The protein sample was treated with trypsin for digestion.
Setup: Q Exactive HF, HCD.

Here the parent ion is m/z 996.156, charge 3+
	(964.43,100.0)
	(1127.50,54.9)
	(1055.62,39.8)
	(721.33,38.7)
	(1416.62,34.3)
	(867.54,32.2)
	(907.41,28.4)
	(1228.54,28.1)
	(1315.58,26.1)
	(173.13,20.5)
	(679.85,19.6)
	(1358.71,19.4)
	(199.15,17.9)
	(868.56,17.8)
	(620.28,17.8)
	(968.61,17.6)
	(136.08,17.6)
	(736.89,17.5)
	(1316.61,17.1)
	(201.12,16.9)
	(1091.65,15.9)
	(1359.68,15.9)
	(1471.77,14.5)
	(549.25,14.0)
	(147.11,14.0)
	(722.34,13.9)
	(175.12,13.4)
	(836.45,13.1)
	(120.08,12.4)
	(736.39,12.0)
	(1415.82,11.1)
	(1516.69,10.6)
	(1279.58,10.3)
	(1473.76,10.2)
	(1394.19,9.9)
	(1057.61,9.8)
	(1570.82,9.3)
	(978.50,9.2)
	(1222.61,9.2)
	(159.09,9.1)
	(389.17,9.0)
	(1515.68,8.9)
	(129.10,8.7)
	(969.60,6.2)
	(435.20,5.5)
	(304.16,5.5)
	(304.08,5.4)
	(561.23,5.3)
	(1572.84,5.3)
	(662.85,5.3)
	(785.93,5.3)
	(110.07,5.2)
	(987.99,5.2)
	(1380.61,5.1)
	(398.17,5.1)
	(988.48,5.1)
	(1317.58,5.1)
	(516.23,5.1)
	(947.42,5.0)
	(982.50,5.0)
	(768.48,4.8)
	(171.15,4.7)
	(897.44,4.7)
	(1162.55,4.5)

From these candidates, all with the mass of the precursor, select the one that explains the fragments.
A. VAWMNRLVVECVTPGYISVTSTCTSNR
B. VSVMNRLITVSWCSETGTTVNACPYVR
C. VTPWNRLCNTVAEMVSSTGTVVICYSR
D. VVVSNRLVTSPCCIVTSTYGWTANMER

VVVSNRLVTSPCCIVTSTYGWTANMER, labeled D. Matched b and y ion counts: 1 for A, 1 for B, 2 for C and 23 for D.

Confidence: secure
Fragment assignments:
136.08	Imm-Y
159.09	Imm-W
171.15	a2
173.13	internal VT-CO
175.12	y1
199.15	b2
201.12	internal VT
304.08	internal PCC
304.16	y2
435.20	y3
516.23	internal PCCIV
549.25	y4
620.28	y5
679.85	b13++
721.33	y6
736.39	b14++
736.89	b14++ 13C
768.48	b7
785.93	b15++
836.45	b16++
867.54	b8
907.41	y7
947.42	y8-NH3
964.43	y8
1055.62	b10
1127.50	y9
1228.54	y10
1315.58	y11
1358.71	b13
1416.62	y12
1471.77	b14
1515.68	y13
1516.69	y13 13C